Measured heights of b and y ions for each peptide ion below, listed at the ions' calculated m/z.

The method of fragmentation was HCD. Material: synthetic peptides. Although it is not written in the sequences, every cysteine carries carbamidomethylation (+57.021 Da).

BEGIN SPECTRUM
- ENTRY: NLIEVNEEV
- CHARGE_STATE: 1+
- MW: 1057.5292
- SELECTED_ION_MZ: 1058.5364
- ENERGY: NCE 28
|m/e|Rel. Int.|label|
|-----|-----|-----|
|228.13|46.2|b2|
|341.22|63.9|b3|
|376.17|8.5|y3|
|470.26|100.0|b4|
|490.21|13.1|y4|
|569.33|38.9|b5|
|589.28|9.2|y5|
|812.41|22.6|b7|
|941.46|11.4|b8|
END SPECTRUM

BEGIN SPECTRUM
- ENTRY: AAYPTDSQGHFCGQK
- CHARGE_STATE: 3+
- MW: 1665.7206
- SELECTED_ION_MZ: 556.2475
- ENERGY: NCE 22
|m/e|Rel. Int.|label|
|-----|-----|-----|
|143.08|4.7|b2|
|306.14|7.7|b3|
|632.77|6.4|y11(2+)|
|681.30|100.0|y12(2+)|
|762.83|22.7|y13(2+)|
|798.35|2.1|y14(2+)|
|833.37|1.3|y7|
END SPECTRUM

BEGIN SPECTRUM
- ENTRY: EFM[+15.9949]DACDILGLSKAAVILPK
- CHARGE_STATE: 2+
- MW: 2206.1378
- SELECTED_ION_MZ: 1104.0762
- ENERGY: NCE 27
|m/e|Rel. Int.|label|
|-----|-----|-----|
|147.11|3.9|y1|
|244.17|100.0|y2|
|277.12|4.3|b2|
|357.25|31.3|y3|
|424.15|8.2|b3|
|470.33|18.2|y4|
|569.40|8.7|y5|
|610.22|7.8|b5|
|640.44|4.2|y6|
|711.48|5.1|y7|
|770.25|3.9|b6|
|799.47|9.6|y15(2+)|
|819.88|8.8|b15(2+)|
|834.99|15.4|y16(2+)|
|839.57|6.6|y8|
|869.41|14.8|b16(2+)|
|885.28|9.0|b7|
|892.50|7.4|y17(2+)|
|925.95|10.1|b17(2+)|
|966.02|7.4|y18(2+)|
|998.36|14.3|b8|
|1096.71|39.7|y11|
|1111.44|12.7|b9|
|1168.46|8.4|b10|
|1209.79|31.9|y12|
|1281.55|9.9|b11|
|1322.88|9.5|y13|
|1437.90|6.3|y14|
|1597.93|13.5|y15|
|1737.82|5.7|b16|
|1850.90|4.1|b17|
END SPECTRUM

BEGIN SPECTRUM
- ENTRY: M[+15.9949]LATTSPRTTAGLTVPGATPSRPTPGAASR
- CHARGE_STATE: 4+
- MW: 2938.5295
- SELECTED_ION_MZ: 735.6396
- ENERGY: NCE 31
|m/e|Rel. Int.|label|
|-----|-----|-----|
|175.12|3.5|y1|
|261.13|18.9|b2|
|332.16|12.7|b3|
|433.21|2.5|b4|
|474.92|14.3|y15(3+)|
|548.80|4.5|y11(2+)|
|558.30|0.7|y6|
|599.32|2.8|y12(2+)|
|602.80|2.7|b12(2+)|
|634.84|3.8|y13(2+)|
|659.35|1.4|b13(2+)|
|659.35|1.4|y7|
|663.35|11.2|y14(2+)|
|709.87|1.9|b14(2+)|
|711.88|100.0|y15(2+)|
|741.40|0.8|y23(3+)|
|756.40|2.6|y8|
|761.41|6.5|y16(2+)|
|773.76|3.0|y24(3+)|
|802.77|3.9|y25(3+)|
|811.93|8.2|y17(2+)|
|836.44|12.4|b17(2+)|
|836.45|12.4|y26(3+)|
|870.13|32.1|y27(3+)|
|893.81|43.4|y28(3+)|
|896.99|1.8|y19(2+)|
|931.51|4.1|y29(3+)|
|932.51|2.9|y20(2+)|
|1033.55|1.0|y22(2+)|
|1076.54|0.7|b10|
|1204.60|1.6|b12|
|1317.68|0.9|b13|
|1418.73|0.9|b14|
|1517.80|1.4|b15|
END SPECTRUM

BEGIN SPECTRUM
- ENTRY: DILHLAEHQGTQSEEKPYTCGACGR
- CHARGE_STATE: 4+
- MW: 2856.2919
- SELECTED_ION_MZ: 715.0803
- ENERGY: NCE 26
|m/e|Rel. Int.|label|
|-----|-----|-----|
|175.12|8.6|y1|
|229.12|42.9|b2|
|240.13|20.3|b4(2+)|
|342.20|6.7|b3|
|465.25|18.6|b8(2+)|
|479.26|40.1|b4|
|520.23|23.2|y5|
|521.22|80.9|y9(2+)|
|529.27|64.6|b9(2+)|
|557.79|19.5|b10(2+)|
|585.26|16.4|y10(2+)|
|592.35|30.8|b5|
|608.31|19.3|b11(2+)|
|643.61|27.5|y17(3+)|
|649.78|21.3|y11(2+)|
|663.38|15.1|b6|
|672.34|15.1|b12(2+)|
|680.26|28.6|y6|
|689.30|9.4|y18(3+)|
|693.00|7.1|b18(3+)|
|714.31|22.8|y12(2+)|
|732.31|8.3|y19(3+)|
|755.99|65.1|y20(3+)|
|757.82|62.8|y13(2+)|
|780.38|22.3|b14(2+)|
|781.31|40.7|y7|
|792.43|28.4|b7|
|793.69|100.0|y21(3+)|
|821.85|35.7|y14(2+)|
|839.37|83.2|y22(3+)|
|844.90|25.5|b15(2+)|
|872.37|23.7|y15(2+)|
|877.07|51.9|y23(3+)|
|900.89|97.1|y16(2+)|
|908.94|29.9|b16(2+)|
|929.48|26.9|b8|
|944.37|8.5|y8|
|964.91|20.3|y17(2+)|
|1041.42|94.7|y9|
|1133.48|10.8|y20(2+)|
END SPECTRUM

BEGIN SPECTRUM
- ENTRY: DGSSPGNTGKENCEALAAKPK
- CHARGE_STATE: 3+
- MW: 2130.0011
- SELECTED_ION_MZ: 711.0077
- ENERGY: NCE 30
|m/e|Rel. Int.|label|
|-----|-----|-----|
|147.11|2.6|y1|
|173.06|13.7|b2|
|244.17|28.9|y2|
|260.09|18.8|b3|
|314.21|1.2|y6(2+)|
|347.12|7.3|b4|
|349.73|1.1|y7(2+)|
|372.26|7.8|y3|
|443.30|8.3|y4|
|494.27|2.6|y9(2+)|
|501.19|1.1|b6|
|514.33|19.4|y5|
|551.29|1.6|y10(2+)|
|627.42|15.4|y6|
|698.46|16.6|y7|
|708.37|8.9|y13(2+)|
|716.28|1.4|b8|
|717.28|2.6|b14(2+)|
|752.80|1.9|b15(2+)|
|758.89|11.5|y14(2+)|
|809.34|0.8|b16(2+)|
|815.91|9.8|y15(2+)|
|827.50|5.1|y8|
|844.43|17.7|y16(2+)|
|892.95|100.0|y17(2+)|
|936.47|10.9|y18(2+)|
|979.98|2.8|y19(2+)|
|987.53|2.1|y9|
|1030.44|2.3|b11|
|1101.57|2.7|y10|
|1230.61|2.9|y11|
END SPECTRUM

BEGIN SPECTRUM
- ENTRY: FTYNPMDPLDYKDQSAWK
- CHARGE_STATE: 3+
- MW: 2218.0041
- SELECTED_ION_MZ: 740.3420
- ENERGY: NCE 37
|m/e|Rel. Int.|label|
|-----|-----|-----|
|147.11|38.1|y1|
|249.12|55.9|b2|
|333.19|51.9|y2|
|404.23|16.1|y3|
|431.72|2.5|y7(2+)|
|491.26|25.7|y4|
|513.26|19.0|y8(2+)|
|570.77|13.2|y9(2+)|
|619.32|37.8|y5|
|623.28|7.7|b5|
|627.31|9.1|y10(2+)|
|675.84|100.0|y11(2+)|
|733.35|26.6|y12(2+)|
|734.35|61.7|y6|
|798.87|9.9|y13(2+)|
|847.40|34.0|y14(2+)|
|862.44|32.4|y7|
|904.42|2.3|y15(2+)|
|1025.51|56.3|y8|
|1140.53|42.6|y9|
|1253.62|17.4|y10|
|1350.67|76.5|y11|
|1465.70|15.7|y12|
|1596.74|2.6|y13|
END SPECTRUM

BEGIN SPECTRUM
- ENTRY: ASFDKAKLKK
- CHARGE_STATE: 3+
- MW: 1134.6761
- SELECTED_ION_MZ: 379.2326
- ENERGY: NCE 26
|m/e|Rel. Int.|label|
|-----|-----|-----|
|147.11|20.8|y1|
|159.08|15.7|b2|
|358.26|12.7|y6(2+)|
|415.78|18.1|y7(2+)|
|489.31|72.7|y8(2+)|
|532.83|100.0|y9(2+)|
|587.42|11.6|y5|
END SPECTRUM

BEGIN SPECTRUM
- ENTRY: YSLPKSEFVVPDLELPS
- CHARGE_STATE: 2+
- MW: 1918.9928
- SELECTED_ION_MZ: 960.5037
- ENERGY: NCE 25
|m/e|Rel. Int.|label|
|-----|-----|-----|
|203.10|100.0|y2|
|316.19|12.8|y3|
|575.81|3.0|b10(2+)|
|681.85|4.7|b12(2+)|
|738.39|7.3|b13(2+)|
|770.39|25.5|y7|
|802.91|28.8|b14(2+)|
|805.41|2.5|b7|
|859.46|12.7|b15(2+)|
|869.46|5.3|y8|
|1051.55|12.5|b9|
|1150.61|78.3|b10|
|1362.69|3.3|b12|
|1475.78|4.4|b13|
|1604.82|12.3|b14|
|1717.90|30.2|b15|
END SPECTRUM

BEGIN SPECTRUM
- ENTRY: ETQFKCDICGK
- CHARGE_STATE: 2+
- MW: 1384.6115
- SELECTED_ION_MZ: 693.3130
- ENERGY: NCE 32
|m/e|Rel. Int.|label|
|-----|-----|-----|
|147.11|21.6|y1|
|204.13|73.1|y2|
|231.10|6.1|b2|
|359.16|23.7|b3|
|364.16|100.0|y3|
|440.70|9.2|y7(2+)|
|477.25|43.7|y4|
|506.22|7.1|b4|
|514.24|14.9|y8(2+)|
|578.27|13.2|y9(2+)|
|592.28|24.0|y5|
|628.79|34.6|y10(2+)|
|752.31|86.0|y6|
|794.35|4.2|b6|
|880.40|64.3|y7|
|909.38|16.1|b7|
|1022.46|7.9|b8|
|1027.47|58.0|y8|
|1155.53|9.5|y9|
|1182.49|1.9|b9|
|1239.51|2.5|b10|
|1256.58|0.7|y10|
END SPECTRUM

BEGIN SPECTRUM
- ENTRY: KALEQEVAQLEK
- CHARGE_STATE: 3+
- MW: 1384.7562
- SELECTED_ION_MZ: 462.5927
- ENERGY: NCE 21
|m/e|Rel. Int.|label|
|-----|-----|-----|
|147.11|4.8|y1|
|200.14|1.8|b2|
|259.15|2.3|y4(2+)|
|276.16|4.5|y2|
|285.67|7.0|b5(2+)|
|294.67|9.6|y5(2+)|
|313.22|8.3|b3|
|344.21|10.2|y6(2+)|
|350.19|18.4|b6(2+)|
|389.24|11.2|y3|
|399.72|5.4|b7(2+)|
|408.73|0.5|y7(2+)|
|435.24|1.7|b8(2+)|
|442.27|13.4|b4|
|472.76|1.8|y8(2+)|
|499.27|3.1|b9(2+)|
|517.30|19.3|y4|
|570.32|21.7|b5|
|588.34|100.0|y5|
|687.40|39.3|y6|
|699.37|65.2|b6|
|798.44|13.3|b7|
|816.45|15.0|y7|
|869.47|2.2|b8|
|997.53|2.1|b9|
END SPECTRUM

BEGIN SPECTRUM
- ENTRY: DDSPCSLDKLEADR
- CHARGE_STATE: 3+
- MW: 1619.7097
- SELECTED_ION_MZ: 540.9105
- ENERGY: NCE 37
|m/e|Rel. Int.|label|
|-----|-----|-----|
|175.12|75.9|y1|
|181.10|1.7|y3(2+)|
|231.06|100.0|b2|
|290.15|7.6|y2|
|302.16|2.5|y5(2+)|
|318.09|9.2|b3|
|361.18|49.2|y3|
|366.21|13.8|y6(2+)|
|423.72|8.6|y7(2+)|
|480.26|8.0|y8(2+)|
|490.23|90.4|y4|
|523.78|33.6|y9(2+)|
|603.31|84.2|y5|
|603.79|66.7|y10(2+)|
|652.32|65.3|y11(2+)|
|695.84|15.6|y12(2+)|
|731.40|53.9|y6|
|846.43|55.7|y7|
|959.52|25.4|y8|
|1046.55|53.4|y9|
|1206.58|25.4|y10|
END SPECTRUM

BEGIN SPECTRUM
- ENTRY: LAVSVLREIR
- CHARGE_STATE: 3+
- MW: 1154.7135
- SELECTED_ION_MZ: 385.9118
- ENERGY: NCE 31
|m/e|Rel. Int.|label|
|-----|-----|-----|
|175.12|14.9|y1|
|185.13|12.3|b2|
|287.18|0.7|y4(2+)|
|288.20|35.5|y2|
|343.72|2.1|y5(2+)|
|393.25|4.0|y6(2+)|
|417.25|3.2|y3|
|436.77|28.5|y7(2+)|
|486.30|85.4|y8(2+)|
|521.82|100.0|y9(2+)|
|573.35|0.6|y4|
|686.43|1.1|y5|
|785.50|0.3|y6|
|868.53|2.1|b8|
|872.53|1.9|y7|
END SPECTRUM